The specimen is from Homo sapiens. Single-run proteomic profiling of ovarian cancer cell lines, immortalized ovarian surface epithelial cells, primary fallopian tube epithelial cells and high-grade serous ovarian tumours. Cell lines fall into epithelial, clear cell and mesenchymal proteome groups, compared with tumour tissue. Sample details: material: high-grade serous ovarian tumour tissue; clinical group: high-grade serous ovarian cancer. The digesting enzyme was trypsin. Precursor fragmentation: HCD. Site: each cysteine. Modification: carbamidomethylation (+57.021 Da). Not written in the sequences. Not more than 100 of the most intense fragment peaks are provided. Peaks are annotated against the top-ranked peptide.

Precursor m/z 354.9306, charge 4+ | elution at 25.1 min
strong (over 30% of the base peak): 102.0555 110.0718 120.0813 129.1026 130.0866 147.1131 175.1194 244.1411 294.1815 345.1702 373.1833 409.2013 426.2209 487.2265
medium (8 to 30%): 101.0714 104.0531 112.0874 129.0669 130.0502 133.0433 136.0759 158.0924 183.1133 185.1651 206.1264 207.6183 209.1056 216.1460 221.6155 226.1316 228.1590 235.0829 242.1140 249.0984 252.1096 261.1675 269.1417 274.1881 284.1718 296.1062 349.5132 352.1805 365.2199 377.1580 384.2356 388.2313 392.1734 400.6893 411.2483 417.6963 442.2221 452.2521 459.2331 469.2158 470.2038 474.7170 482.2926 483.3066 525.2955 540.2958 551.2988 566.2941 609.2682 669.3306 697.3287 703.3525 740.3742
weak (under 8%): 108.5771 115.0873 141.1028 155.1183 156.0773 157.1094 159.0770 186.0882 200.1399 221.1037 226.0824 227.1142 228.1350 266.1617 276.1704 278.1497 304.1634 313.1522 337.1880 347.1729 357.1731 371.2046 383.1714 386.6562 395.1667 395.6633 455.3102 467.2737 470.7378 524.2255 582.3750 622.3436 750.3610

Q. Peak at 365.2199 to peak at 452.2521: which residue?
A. Observed difference: 87.0322. Matching residue: serine (S). Residue mass: 87.0320.

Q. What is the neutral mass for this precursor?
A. By the relation M = (m/z − 1.00728) × 4, M is 1415.693 Da.

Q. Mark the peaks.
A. y1 +K at 147.1131 | y2 +F at 294.1815 | y3 +A at 365.2199 | y3^2+ at 183.1133 | y4 +S at 452.2521 | y5 +N at 566.2941 | y6 +H at 703.3525 | y6^2+ at 352.1805 | y7^2+ +N at 409.2013 | b2 +RS at 244.1411 | b3 +E at 373.1833 | b4 +N at 487.2265 | y1-H2O at 129.1026 | y1-NH3 at 130.0866 | y2-H2O at 276.1704 | y7-NH3^2+ at 400.6893 | b2-H2O at 226.1316 | b2-NH3 at 227.1142 | b4-H2O at 469.2158 | b4-NH3 at 470.2038 | b6-NH3 at 697.3287 | b7-NH3^2+ at 417.6963 | b8-NH3^2+ at 474.7170 | a2 at 216.1460 | a4 at 459.2331 | imm E at 102.0555 | imm H at 110.0718 | imm R-NH3 at 112.0874 | imm F at 120.0813

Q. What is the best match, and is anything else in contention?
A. RSENINHNSAFK - firm